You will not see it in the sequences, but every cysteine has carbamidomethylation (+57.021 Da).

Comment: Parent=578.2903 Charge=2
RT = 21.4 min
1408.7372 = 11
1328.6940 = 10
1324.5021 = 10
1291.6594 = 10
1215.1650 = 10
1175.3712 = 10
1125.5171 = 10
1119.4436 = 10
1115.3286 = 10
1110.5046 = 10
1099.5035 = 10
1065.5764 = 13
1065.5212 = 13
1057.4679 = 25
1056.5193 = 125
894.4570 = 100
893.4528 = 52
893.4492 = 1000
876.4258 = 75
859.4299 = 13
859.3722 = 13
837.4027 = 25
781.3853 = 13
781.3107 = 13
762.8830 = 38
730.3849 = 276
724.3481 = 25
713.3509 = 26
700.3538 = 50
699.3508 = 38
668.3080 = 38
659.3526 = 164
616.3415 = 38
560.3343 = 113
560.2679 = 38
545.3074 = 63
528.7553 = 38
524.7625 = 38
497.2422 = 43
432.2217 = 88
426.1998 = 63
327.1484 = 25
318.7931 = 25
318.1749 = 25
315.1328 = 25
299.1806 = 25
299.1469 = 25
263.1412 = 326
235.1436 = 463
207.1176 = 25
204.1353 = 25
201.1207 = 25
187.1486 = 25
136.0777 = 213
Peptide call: VYYANLNNGK (99%)
Intensity explained: 77%
Bond coverage: 8 of 9
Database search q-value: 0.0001
Measured neutral mass: 1154.566 Da
Order taken from the database: G9-K10
Annotated peaks: {"136.0777": "imm(Y)", "204.1353": "y2", "235.1436": "a2", "263.1412": "b2", "318.1749": "y3", "426.1998": "b3", "432.2217": "y4", "497.2422": "b4", "528.7553": "y9(2+)", "545.3074": "y5", "659.3526": "y6", "713.3509": "y7-NH3", "730.3849": "y7", "876.4258": "y8-NH3", "893.4492": "y8", "894.4570": "y8 13C", "1056.5193": "y9"}

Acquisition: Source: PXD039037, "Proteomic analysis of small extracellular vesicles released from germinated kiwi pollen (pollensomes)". Taxonomy: Actinidia chinensis. The sample: material: extracellular vesicles from pollen; treatment: germinated pollen; medium: germination medium (10% sucrose, boric acid, calcium nitrate). Digest: trypsin. What were the spectra measured on? TripleTOF 6600.